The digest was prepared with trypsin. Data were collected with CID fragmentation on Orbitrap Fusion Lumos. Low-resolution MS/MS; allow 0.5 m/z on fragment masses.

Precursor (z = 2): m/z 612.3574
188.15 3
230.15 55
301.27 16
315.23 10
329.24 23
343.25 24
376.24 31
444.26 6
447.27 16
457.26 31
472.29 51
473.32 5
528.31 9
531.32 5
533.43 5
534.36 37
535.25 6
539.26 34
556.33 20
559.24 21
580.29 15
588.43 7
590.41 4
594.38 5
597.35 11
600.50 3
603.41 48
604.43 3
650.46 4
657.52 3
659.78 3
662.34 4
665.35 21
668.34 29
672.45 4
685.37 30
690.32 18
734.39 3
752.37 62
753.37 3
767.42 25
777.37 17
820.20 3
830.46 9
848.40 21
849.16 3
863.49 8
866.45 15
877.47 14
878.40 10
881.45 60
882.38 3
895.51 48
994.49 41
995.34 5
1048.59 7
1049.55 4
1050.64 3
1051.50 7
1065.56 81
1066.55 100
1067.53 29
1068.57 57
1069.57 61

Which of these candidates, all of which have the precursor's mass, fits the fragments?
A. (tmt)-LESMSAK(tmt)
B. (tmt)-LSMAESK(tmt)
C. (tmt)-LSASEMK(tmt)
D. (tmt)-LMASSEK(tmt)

A = (tmt)-LESMSAK(tmt).

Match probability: 0.99
Peak identities:
315.23  a(1)
343.25  b(1)
376.24  y(1)
444.26  a(2)
447.27  y(2)
472.29  b(2)
473.32  b(2) isotope
531.32  a(3)
534.36  y(3)
535.25  y(3) isotope
559.24  b(3)
603.41  precursor-18^2
662.34  a(4)
665.35  y(4)
672.45  b(4)-18
690.32  b(4)
734.39  y(5)-18
752.37  y(5)
753.37  y(5) isotope
777.37  b(5)
830.46  b(6)-18
848.40  b(6)
863.49  y(6)-18
881.45  y(6)
882.38  y(6) isotope